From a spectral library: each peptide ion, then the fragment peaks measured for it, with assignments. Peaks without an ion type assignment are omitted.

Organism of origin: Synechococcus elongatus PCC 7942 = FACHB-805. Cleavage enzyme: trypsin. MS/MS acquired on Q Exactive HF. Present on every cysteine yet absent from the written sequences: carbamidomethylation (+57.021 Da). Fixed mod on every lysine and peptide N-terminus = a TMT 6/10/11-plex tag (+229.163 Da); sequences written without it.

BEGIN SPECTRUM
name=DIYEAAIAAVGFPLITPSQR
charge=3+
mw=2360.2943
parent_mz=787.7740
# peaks
120.081/23 = imm(F)
136.076/10 = imm(Y)
175.119/29 = y1
183.149/19 = int PL-CO
185.129/6 = int AI
211.144/20 = int PL
230.170/36 = whole tag
345.197/7 = b1
458.281/8 = b2
470.236/12 = y4-NH3
487.262/19 = y4
588.310/13 = y5
621.345/9 = b3
701.395/13 = y6
750.387/28 = b4
814.479/7 = y7
821.424/44 = b5
892.461/100 = b6
911.531/52 = y8
1005.547/12 = b7
1058.600/9 = y9
1076.581/8 = b8
1115.622/28 = y10
1147.620/6 = b9
END SPECTRUM
Assignment confidence: 0.99